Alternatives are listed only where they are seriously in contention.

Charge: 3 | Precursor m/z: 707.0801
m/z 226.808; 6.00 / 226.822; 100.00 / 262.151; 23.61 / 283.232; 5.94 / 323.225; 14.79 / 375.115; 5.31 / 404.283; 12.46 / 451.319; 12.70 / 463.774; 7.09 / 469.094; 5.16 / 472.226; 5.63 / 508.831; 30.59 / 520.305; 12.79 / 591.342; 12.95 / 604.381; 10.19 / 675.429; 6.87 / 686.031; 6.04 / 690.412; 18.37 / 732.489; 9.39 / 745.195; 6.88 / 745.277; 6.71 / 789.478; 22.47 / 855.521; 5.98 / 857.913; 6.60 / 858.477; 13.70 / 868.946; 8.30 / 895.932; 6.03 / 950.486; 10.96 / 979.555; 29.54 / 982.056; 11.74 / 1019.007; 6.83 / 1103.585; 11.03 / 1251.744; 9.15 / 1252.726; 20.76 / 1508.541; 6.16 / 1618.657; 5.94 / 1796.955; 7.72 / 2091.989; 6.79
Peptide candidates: {"[TMTpro]-VHNFSVDQRPIAK[TMTpro]": "90%"}
Modifications: a TMTpro tag on the N-terminus and a TMTpro tag on K13
Chemical formula: C83[13C]14H157N23[15N]4O25
Calculated mass: 2118.2195 Da
Explained intensity: 18%
Backbone bonds with an ion: 4 of 12
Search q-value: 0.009
Protein: Predicted Zn-dependent protease (Bd0700, Q6MPY8)
Residues: 89-101
Taxon: Bdellovibrio bacteriovorus
Measured neutral mass: 2118.218 Da
Residues the ladder does not order: H2-D7, Q8-R9, P10-A12
Peak labels: 404.283: b1 | 451.319: y1 | 508.831: y6(2+) | 732.489: y4 | 858.477: y12(2+) | 1103.585: b7

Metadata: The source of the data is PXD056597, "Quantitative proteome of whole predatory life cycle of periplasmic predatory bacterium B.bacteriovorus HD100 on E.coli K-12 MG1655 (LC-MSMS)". Sampled organism(s): Bdellovibrio bacteriovorus HD100. Conditions of this sample: strain: HD100 and K-12 MG1655; material: cell pellet; genotype: wild type; medium: Ca/HEPES buffer. Proteins were digested with trypsin. The mass spectrometer was Orbitrap Fusion Lumos.